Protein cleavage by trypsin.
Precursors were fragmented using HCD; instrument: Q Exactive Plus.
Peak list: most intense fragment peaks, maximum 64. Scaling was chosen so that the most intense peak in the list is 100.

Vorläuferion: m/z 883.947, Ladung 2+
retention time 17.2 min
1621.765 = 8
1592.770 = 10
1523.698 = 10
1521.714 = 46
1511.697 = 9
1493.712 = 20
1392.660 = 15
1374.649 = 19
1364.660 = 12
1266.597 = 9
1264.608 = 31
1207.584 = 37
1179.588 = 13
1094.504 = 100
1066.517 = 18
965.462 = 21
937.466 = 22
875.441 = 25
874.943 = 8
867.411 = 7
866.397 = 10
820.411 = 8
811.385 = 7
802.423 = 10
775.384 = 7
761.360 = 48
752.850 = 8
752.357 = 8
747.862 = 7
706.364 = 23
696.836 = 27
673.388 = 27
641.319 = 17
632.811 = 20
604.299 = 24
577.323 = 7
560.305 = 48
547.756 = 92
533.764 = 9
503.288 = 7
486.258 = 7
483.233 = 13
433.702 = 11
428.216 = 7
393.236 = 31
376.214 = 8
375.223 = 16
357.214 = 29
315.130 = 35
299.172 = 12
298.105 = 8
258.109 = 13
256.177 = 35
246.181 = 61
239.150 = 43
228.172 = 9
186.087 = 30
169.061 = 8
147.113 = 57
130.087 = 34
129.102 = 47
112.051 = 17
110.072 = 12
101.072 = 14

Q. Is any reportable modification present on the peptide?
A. Yes, list carbamidomethylation on C7.

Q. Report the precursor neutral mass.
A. With 1.00728 as the proton mass, (m/z − 1.00728) × 2 = 1765.879 Da.

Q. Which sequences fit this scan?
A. VRHPSEC[Carbamidomethyl]VEIGQEVK (firm)

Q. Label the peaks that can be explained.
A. imm(Q) (101.072) | imm(H) (110.072) | y1-H2O (129.102) | y1-NH3 (130.087) | y1 (147.113) | internal-GQ (186.087) | y2-H2O (228.172) | b2-NH3 (239.150) | y2 (246.181) | b2 (256.177) | internal-QE (258.109) | internal-IGQ (299.172) | internal-GQE (315.130) | y3-H2O (357.214) | y3 (375.223) | b3-NH3 (376.214) | b3 (393.236) | internal-EIGQ (428.216) | b7 2+ (433.702) | b8 2+ (483.233) | y4-NH3 (486.258) | y4 (503.288) | b9 2+ (547.756) | y5 (560.305) | b5 (577.323) | b10 2+ (604.299) | b11 2+ (632.811) | y6 (673.388) | b12 2+ (696.836) | b6 (706.364) | b13-H2O 2+ (752.357) | b13-NH3 2+ (752.850) | b13 2+ (761.360) | y7 (802.423) | b7 (866.397) | precursor-H2O 2+ (874.943) | precursor-NH3 2+ (875.441) | a8 (937.466) | b8 (965.462) | a9 (1066.517) | b9 (1094.504) | a10 (1179.588) | b10 (1207.584) | b11 (1264.608) | y12 (1374.649) | b12 (1392.660) | y13-H2O (1493.712) | y13 (1511.697) | b13 (1521.714)

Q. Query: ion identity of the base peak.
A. What appears at m/z 1094.504 is b9, namely the first 9 residues (VRHPSECVE), charge 1+.

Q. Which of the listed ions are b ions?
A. b2, b3, b5, b6, b7, b8, b9, b10, b11, b12 and b13.

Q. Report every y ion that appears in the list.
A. y1, y2, y3, y4, y5, y6, y7, y12 and y13.

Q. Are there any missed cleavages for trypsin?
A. The sequence shows 1: after R2.